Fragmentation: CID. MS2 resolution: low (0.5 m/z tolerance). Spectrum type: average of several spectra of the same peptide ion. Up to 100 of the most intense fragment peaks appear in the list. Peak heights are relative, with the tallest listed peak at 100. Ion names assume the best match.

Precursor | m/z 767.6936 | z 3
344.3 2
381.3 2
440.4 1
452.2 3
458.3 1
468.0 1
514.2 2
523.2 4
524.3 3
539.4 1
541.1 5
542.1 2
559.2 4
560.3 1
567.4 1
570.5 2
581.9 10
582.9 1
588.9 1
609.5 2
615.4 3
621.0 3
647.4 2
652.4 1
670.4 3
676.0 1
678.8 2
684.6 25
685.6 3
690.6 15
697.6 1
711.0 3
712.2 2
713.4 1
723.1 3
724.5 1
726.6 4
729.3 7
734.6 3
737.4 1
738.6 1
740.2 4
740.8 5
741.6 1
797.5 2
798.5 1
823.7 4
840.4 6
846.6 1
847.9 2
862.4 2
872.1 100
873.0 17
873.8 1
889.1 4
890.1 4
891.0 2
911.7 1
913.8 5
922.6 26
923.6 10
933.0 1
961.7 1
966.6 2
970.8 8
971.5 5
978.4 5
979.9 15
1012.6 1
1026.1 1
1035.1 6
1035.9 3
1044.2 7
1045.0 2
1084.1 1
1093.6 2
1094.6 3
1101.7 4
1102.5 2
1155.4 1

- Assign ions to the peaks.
  621.0 is y(13)++; 872.1 is y(17)++; 922.6 is y(18)++ +T; 979.9 is y(19)++ +N; 1101.7 is y(21)++ +DE; 559.2 is b(5); 690.6 is y(20)-H2O+++; 581.9 is y(17)+++ or b(10)++; 970.8 is y(19)-H2O++ or y(19)-NH3++; 560.3 is b(5) isotope

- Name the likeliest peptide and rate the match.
  VDENTPM(+15.99)EETASALAHAVQSGK (0.99)

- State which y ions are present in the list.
  y13, y17, y18, y19 and y21.

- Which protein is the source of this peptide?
  L-glyceraldehyde 3-phosphate reductase (gpr, Q46851), residues 140 to 161.

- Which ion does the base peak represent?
  m/z 872.1 is labelled y(17)++, which refers to the last 17 residues (PMEETASALAHAVQSGK), charge 2+.

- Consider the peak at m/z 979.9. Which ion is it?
  Ion: y(19)++. m/z: 979.9. Corresponds to the last 19 residues (NTPMEETASALAHAVQSGK), charge 2+.